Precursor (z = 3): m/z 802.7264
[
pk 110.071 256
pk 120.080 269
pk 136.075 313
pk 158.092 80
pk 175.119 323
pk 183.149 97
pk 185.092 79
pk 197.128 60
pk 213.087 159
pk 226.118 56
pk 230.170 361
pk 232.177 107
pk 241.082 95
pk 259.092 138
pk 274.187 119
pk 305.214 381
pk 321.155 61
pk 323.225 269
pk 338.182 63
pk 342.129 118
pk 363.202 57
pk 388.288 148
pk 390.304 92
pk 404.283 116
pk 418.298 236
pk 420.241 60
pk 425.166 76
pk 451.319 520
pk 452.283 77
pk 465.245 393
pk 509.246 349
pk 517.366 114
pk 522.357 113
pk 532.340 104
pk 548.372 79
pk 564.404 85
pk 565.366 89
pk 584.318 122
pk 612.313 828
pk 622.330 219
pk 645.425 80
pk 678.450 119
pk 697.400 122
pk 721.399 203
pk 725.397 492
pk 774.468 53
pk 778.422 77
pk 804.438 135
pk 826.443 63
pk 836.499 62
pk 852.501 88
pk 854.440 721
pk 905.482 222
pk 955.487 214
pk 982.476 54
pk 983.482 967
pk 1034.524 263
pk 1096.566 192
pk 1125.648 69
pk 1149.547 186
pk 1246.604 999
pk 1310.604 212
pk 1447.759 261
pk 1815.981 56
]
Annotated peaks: [(1246.604, "y11-CH4SO"), (983.482, "b5"), (612.313, "b2"), (854.440, "b4"), (725.397, "b3"), (465.245, "b1"), (305.214, "intact tag"), (509.246, "y4"), (175.119, "y1"), (136.075, "Imm-Y"), (120.080, "Imm-F"), (1034.524, "y9-CH4SO"), (905.482, "y8-CH4SO"), (622.330, "y5"), (955.487, "a5"), (1310.604, "y11"), (721.399, "y6"), (1096.566, "b6"), (1149.547, "y10-CH4SO"), (213.087, "internal-PD"), (259.092, "internal-EE"), (804.438, "y7-CH4SO"), (584.318, "a2"), (697.400, "a3"), (342.129, "internal-PDE"), (241.082, "internal-EE-H2O"), (158.092, "y1-NH3"), (185.092, "internal-PD-CO"), (826.443, "a4"), (338.182, "y2"), (321.155, "y2-NH3")]
Top hit: [TMTpro]-C[Carbamidomethyl]FIEEIPDETM[Oxidation]VIGNYR, probability 0.99
Monoisotopic mass: 2405.1568 Da; Mass error: +0.2 ppm; Explained intensity: 68%; Cleavages seen: 11 of 16

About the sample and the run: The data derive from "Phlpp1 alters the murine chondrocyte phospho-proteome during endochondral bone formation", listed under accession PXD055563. The sample comes from Mus musculus. Sample details: material: chondrocytes; extract: total protein (unenriched); fraction: 06. For digestion, trypsin was used. Recorded on Orbitrap Fusion Lumos.